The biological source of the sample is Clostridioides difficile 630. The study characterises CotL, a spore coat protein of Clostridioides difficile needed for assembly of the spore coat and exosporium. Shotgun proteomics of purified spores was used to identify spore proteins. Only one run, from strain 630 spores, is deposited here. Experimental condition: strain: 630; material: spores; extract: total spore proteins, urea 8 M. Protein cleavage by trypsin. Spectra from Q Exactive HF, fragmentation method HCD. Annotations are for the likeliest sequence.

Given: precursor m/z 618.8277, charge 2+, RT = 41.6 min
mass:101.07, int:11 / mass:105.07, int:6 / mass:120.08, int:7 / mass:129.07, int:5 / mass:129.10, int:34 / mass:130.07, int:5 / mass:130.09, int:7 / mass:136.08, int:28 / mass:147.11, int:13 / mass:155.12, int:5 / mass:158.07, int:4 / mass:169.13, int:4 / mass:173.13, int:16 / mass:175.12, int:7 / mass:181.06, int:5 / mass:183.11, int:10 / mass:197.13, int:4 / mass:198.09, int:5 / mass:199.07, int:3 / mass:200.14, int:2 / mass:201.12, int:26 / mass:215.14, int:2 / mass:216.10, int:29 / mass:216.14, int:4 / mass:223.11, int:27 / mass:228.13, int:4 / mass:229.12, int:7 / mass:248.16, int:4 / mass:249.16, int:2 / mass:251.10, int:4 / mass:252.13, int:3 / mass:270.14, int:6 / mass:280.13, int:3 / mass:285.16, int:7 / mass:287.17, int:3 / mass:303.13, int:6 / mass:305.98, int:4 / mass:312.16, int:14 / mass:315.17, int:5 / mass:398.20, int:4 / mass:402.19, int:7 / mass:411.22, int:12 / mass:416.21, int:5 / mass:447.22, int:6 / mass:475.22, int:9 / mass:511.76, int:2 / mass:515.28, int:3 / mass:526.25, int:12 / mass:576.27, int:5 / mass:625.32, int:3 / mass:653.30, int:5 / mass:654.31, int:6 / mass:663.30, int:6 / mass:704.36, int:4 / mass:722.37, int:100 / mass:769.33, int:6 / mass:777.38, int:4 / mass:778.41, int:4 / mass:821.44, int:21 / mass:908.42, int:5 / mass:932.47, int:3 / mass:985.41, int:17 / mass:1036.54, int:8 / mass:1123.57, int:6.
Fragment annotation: 101.07 is imm(Q), 129.10 is y(1)-18, 130.09 is y(1)-17, 136.08 is imm(Y), 147.11 is y(1), 169.13 is internal VP-28, 173.13 is a(2), 183.11 is b(2)-18, 197.13 is internal VP, 198.09 is internal SQ-18, 200.14 is internal QV-28, 201.12 is b(2), 216.10 is internal SQ, 228.13 is internal QV, 248.16 is y(2), 270.14 is b(3)-18, 303.13 is internal SSQ, 312.16 is internal PVD, 315.17 is internal SQV, 398.20 is b(4)-18, 411.22 is y(3), 416.21 is b(4), 475.22 is internal PVDY, 515.28 is b(5), 526.25 is y(4), 576.27 is internal PVDYT, 625.32 is y(5), 704.36 is y(6)-18, 722.37 is y(6), 821.44 is y(7), 932.47 is y(8)-17, 1036.54 is y(9), 1123.57 is y(10)
Candidate: LSSQVPVDYTK
Assignment confidence: 0.99
Error: +0.9 ppm | Share of listed intensity explained: 70% | Cleavages seen: 9 of 10 | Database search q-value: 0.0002 | Source protein: Rqc2 homolog RqcH (fbpA, Q182T2) | Observed mass: 1235.641 Da